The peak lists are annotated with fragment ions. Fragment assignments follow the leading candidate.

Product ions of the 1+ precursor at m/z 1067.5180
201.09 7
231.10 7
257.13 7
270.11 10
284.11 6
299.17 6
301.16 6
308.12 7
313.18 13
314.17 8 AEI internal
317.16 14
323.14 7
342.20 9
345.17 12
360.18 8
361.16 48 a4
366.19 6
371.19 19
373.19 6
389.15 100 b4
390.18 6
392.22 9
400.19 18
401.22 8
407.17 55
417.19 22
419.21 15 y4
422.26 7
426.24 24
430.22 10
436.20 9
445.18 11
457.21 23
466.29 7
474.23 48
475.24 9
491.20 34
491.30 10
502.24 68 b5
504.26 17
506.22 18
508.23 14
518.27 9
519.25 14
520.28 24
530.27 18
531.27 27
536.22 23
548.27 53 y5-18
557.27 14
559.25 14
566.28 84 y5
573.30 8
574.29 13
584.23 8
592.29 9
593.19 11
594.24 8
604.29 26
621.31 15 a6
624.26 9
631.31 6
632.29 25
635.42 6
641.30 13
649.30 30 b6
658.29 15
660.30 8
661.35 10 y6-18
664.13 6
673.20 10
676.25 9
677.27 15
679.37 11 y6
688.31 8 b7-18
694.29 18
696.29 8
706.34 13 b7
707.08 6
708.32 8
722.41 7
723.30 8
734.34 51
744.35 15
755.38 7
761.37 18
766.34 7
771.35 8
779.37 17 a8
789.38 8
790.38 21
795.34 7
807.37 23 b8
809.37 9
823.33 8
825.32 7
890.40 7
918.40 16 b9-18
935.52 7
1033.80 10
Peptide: GMAEIFGTEL - 0.99
PTMs: none
Mass error: +9.6 ppm
Bonds covered: 5 of 9
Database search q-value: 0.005
Protein's organism: Homo sapiens
Precursor neutral mass: 1066.511 Da
Residues the ladder does not order: G1-E4, E9-L10

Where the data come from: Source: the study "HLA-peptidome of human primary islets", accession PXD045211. The sample originates from Homo sapiens. Experimental condition: material: pancreatic islets; clinical group: non-diabetic donor; treatment: none (untreated); extract: HLA class I-bound peptides (W6/32 immunoprecipitation). The peptides went into the measurement without being digested by a protease. The data come from timsTOF SCP.